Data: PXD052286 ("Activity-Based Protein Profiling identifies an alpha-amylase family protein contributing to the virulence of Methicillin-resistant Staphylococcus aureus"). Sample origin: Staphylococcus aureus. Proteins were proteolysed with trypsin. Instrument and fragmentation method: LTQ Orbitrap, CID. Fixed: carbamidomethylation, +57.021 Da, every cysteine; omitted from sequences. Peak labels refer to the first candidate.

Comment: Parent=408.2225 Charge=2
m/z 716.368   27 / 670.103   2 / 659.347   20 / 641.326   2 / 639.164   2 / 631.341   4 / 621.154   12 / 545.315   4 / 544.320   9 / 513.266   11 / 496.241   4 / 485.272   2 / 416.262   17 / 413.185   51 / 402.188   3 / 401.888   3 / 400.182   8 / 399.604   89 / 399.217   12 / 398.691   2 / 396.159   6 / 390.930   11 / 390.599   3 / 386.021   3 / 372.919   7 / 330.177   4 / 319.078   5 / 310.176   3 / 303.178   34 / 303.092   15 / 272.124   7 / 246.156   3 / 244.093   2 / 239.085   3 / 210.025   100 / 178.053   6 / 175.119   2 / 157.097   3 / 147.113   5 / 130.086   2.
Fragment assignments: 157.097 = b2+, 175.119 = y1+, 246.156 = y2+, 272.124 = b3+, 303.178 = y3+, 330.177 = y6++, 399.217 = p-H2O++, 400.182 = b4+, 416.262 = y4+, 485.272 = a5+, 496.241 = b5-NH3+, 513.266 = b5+, 544.320 = y5+, 641.326 = b7+, 659.347 = y6+, 716.368 = y7+
First choice: VGDQLGAR
Posterior probability: 99%
Could also be: none found
Mods: none; Molecular formula: C33H58N12O12; Monoisotopic mass: 814.4297 Da; Bond coverage: 7 of 7; Source protein: Uncharacterized N-acetyltransferase SAV1176 (SAV1176, Q931T2); Precursor neutral mass: 814.430 Da; Order not shown by the fragments: none